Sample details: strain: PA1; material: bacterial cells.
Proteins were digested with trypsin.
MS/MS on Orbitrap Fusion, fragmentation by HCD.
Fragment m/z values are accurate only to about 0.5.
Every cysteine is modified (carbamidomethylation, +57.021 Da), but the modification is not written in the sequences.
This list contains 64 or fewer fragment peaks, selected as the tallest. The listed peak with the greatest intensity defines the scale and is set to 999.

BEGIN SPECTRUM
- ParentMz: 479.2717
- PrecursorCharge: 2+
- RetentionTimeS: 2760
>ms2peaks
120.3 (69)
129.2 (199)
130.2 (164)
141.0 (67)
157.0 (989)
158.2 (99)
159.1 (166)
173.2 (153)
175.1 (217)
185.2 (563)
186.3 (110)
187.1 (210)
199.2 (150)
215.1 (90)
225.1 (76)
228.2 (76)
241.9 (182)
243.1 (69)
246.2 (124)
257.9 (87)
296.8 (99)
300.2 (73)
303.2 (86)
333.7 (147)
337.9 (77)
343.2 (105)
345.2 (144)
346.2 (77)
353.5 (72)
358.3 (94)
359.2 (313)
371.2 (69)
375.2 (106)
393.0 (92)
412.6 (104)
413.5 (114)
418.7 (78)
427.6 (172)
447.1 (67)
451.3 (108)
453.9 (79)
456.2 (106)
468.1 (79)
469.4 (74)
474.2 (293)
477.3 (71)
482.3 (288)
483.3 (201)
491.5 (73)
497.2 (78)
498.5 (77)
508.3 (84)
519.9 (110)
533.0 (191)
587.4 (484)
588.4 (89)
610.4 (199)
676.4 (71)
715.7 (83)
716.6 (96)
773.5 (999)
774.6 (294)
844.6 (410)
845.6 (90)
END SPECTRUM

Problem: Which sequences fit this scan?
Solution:
1. LAGELDLAR (confident)

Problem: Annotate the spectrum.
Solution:
y7 773.5
a2 or y1-H2O 157.0
b2 185.2
y5 587.4
y8 844.6
y3 359.2
y7 M+1 774.6
y4 474.2
y1 175.1
y2 246.2
y4-H2O or a5 456.2
y6 716.6
y8 M+1 845.6
y5 M+1 588.4
y2-H2O 228.2
b4 371.2

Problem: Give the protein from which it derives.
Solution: 23S rRNA (Uracil-5-)-methyltransferase (rumA, A0A2N9AK84), residues 210 to 218; the same sequence is also encoded elsewhere (other genes: 1).

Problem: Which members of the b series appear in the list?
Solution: b2 and b4.